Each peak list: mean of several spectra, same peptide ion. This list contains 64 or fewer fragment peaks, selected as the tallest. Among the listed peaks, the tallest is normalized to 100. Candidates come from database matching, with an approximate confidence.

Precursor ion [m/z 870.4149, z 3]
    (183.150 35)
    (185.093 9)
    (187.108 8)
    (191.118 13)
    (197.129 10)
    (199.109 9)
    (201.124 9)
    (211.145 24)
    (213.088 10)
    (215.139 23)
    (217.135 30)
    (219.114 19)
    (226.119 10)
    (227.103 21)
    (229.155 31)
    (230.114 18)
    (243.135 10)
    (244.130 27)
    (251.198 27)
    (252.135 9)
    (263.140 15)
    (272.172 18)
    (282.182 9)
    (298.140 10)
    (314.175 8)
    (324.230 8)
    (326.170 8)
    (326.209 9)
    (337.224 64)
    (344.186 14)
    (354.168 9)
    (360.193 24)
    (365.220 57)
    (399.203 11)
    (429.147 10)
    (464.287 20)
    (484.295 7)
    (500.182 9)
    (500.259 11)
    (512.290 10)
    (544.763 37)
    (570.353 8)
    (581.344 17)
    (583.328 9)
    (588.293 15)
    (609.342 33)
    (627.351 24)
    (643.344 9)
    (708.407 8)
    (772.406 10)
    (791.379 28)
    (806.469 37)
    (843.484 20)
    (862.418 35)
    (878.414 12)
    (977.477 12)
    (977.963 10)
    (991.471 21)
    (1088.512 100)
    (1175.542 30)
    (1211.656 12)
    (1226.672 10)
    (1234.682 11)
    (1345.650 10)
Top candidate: AFLSM(+15.99)EQAIADAGLSPEAYQNNPR
Estimated confidence: fairly high, 90%
Mods: oxidation on M5
Formula: C112H173N31O39S
Intensity explained: 28%
Backbone bonds with an ion: 9 of 23
From protein: 3-oxoacyl-[acyl-carrier-protein] synthase 1 (fabB, P0A953)
Residues: 75-98
Taxon: Escherichia coli
Assigned peaks: {"a(2)": 191.118, "b(2)": 219.114, "y(2)": 272.172, "int. PEA": 298.140, "y(4)": 500.259, "y(9)²⁺": 544.763, "y(6)": 791.379, "y(7)": 862.418, "y(8)": 991.471, "y(9)": 1088.512, "y(10)": 1175.542, "y(12)": 1345.650}

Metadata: Sample source (organism): Escherichia coli. Method used for fragmentation: HCD.